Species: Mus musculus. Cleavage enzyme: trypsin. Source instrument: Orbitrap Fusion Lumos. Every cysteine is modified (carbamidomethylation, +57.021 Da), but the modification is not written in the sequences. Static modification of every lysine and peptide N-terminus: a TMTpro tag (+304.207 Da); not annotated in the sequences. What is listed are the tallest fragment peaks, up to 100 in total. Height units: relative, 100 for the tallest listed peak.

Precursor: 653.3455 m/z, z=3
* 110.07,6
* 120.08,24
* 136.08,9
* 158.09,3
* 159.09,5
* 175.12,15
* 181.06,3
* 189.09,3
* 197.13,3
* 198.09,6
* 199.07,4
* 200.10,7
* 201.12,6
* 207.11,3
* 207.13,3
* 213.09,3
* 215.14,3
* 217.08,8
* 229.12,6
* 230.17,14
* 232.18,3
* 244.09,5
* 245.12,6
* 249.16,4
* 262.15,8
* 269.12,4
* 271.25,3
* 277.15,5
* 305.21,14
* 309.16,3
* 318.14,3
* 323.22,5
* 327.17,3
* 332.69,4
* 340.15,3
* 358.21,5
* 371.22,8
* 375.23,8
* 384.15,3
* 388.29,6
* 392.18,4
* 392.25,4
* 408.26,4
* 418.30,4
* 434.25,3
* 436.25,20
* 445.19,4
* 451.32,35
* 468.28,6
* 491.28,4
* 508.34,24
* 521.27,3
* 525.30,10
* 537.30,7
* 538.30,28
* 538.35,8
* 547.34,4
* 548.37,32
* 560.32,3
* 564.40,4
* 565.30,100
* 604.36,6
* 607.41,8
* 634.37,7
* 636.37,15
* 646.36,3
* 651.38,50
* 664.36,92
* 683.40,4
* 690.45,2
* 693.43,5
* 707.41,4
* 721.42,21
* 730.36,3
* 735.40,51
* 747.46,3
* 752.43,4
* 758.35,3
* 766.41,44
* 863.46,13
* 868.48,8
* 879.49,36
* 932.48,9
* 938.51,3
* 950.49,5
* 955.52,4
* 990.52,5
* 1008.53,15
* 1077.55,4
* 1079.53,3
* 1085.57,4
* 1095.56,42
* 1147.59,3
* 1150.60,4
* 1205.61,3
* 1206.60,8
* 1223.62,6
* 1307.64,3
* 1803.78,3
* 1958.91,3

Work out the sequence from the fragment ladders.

Precursor neutral mass is 1957.015 Da (m/z 653.3455, charge state 3+).

y series, read from the C-terminus, starting from water plus a proton (19.018):
y1 175.12: +156.10 = R
y2 262.15: +87.03 = S
y3 375.23: +113.08 = L/I
y4 538.30: +163.07 = Y
y5 651.38: +113.08 = L/I
y6 766.41: +115.03 = D
y7 879.49: +113.08 = L/I
y8 1008.53: +129.04 = E
y9 1095.56: +87.03 = S
y10 1223.62: +128.06 = Q
From: last y ion; to: whole peptide (MH+); difference: 734.40 = a gap, left open

b series, read from the N-terminus, starting from a proton (1.007):
b1 436.25: +435.24 = M with the terminal +304.21
b2 565.30: +129.05 = E
b3 664.36: +99.06 = V
b4 735.40: +71.04 = A
b5 863.46: +128.06 = Q
b6 950.49: +87.03 = S
b7 1079.53: +129.04 = E
b9 1307.64: +228.11 = possibly D + L/I, or E + V, or M + P (order not shown)

The assignment is MEVAQSELDIYLSR, and calculation gives its mass as 1957.015 Da. The mass differences alone cannot distinguish L from I.

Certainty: very strong
Fragment ions:
565.30,b2
664.36,b3
735.40,b4
651.38,y5
766.41,y6
1095.56,y9
879.49,y7
538.30,y4
436.25,b1
1008.53,y8
175.12,y1
636.37,a3
305.21,tag ion
863.46,b5
932.48,b6-H2O
136.08,Imm-Y
375.23,y3
1206.60,y10-NH3
217.08,int(SE)
262.15,y2
200.10,int(AQ)
537.30,a2
245.12,y2-NH3
229.12,int(EV)
201.12,int(LS)
1223.62,y10
277.15,int(IY)
950.49,b6
358.21,y3-NH3
990.52,y8-H2O
392.18,int(DIY)
445.19,int(SELD)
249.16,int(IY-CO)
408.26,a1
199.07,int(SE-H2O)
1077.55,y9-H2O
707.41,a4
158.09,y1-NH3
521.27,y4-NH3
1205.61,y10-H2O
1079.53,b7
189.09,int(SE-CO)
1307.64,b9
646.36,b3-H2O